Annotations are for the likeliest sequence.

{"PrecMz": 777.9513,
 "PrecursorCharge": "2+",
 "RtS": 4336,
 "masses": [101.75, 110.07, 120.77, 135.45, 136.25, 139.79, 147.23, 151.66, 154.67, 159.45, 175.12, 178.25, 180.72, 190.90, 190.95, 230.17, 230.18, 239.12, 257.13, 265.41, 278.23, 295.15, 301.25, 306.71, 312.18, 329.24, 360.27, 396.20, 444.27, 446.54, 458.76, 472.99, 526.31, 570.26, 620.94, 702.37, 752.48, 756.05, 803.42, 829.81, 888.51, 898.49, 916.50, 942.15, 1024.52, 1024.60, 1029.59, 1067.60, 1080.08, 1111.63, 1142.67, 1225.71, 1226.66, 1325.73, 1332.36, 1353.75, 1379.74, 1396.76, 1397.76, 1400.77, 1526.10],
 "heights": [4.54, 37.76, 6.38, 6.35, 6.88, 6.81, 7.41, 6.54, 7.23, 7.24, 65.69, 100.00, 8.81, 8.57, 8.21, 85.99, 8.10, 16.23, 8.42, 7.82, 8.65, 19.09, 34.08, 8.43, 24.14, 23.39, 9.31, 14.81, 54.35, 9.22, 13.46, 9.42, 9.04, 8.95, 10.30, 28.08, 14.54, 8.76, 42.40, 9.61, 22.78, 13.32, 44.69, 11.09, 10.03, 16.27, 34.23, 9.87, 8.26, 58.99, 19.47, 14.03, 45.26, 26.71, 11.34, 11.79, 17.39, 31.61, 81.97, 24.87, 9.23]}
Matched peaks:
- 175.12: y(1)+
- 312.18: y(2)+
- 526.31: y(4)+
- 752.48: y(6)+
- 1024.60: y(9)+
- 1111.63: y(10)+
- 1226.66: y(11)+
- 329.24: b(1)+
- 444.27: b(2)+
- 702.37: b(5)+
- 803.42: b(6)+
- 916.50: b(7)+
- 1029.59: b(8)+
- 1142.67: b(9)+
- 295.15: y(2)-NH3+
- 396.20: y(3)-NH3+
- 898.49: b(7)-H2O+
- 1225.71: b(10)-H2O+
- 301.25: a(1)+
- 888.51: a(7)+
- 239.12: TH internal
- 110.07: imm H
- 230.17: cleaved tag
Sequence: [TMT6plex]-VDSGNTLILTHR (high)
Calculated mass: 1553.8728 Da; Intensity explained: 57%; Bonds covered: 10 of 11; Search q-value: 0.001; Protein's organism: Desulfitobacterium hafniense

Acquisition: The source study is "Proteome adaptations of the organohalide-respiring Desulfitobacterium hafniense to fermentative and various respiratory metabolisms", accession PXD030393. This sample is of Desulfitobacterium hafniense DCB-2 origin. Sample details: strain: DCB-2; material: cells; extract: OFF-Gel peptide fraction; fraction: 10. Cleavage enzyme: trypsin. Spectra were acquired by HCD fragmentation; the instrument was Orbitrap Fusion Lumos.